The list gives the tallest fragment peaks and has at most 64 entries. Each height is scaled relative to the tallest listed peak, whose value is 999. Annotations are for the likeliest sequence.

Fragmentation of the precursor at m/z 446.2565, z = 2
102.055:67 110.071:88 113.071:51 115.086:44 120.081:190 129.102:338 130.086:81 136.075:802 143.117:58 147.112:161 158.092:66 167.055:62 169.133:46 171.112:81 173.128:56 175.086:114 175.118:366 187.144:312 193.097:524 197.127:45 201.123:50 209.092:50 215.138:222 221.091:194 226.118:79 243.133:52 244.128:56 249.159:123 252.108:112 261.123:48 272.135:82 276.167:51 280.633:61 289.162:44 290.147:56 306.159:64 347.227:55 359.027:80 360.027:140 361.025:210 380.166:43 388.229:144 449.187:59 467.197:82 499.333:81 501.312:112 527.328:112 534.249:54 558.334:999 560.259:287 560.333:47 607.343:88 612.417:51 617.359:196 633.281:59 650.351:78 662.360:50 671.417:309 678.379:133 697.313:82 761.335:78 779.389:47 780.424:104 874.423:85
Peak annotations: 136.08 = imm(Y) | 143.12 = internal-IG-CO | 158.09 = y1-NH3 | 171.11 = internal-IG | 175.12 = y1 | 193.10 = a2 | 221.09 = b2 | 272.14 = y2-NH3 | 289.16 = y2 | 388.23 = y3 | 501.31 = y4 | 558.33 = y5 | 671.42 = y6
Peptide matches:
* GYIGIVNR (0.99)
Molecular formula: C40H66N12O11 | Calculated mass: 890.4974 Da | Intensity explained: 43% | Cleavages seen: 6 of 7 | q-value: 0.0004 | Protein: dynamin GTPase (LOC116296181, A0A6P8I518) | Measured neutral mass: 890.498 Da

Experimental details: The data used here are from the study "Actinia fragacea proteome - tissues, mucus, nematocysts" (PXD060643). The sample comes from Actinia fragacea. Conditions of this sample: material: nematocysts; extract: SDT buffer protein extract, trypsin digest. Peptides were produced with trypsin as the protease. The instrument in this experiment was Q Exactive HF.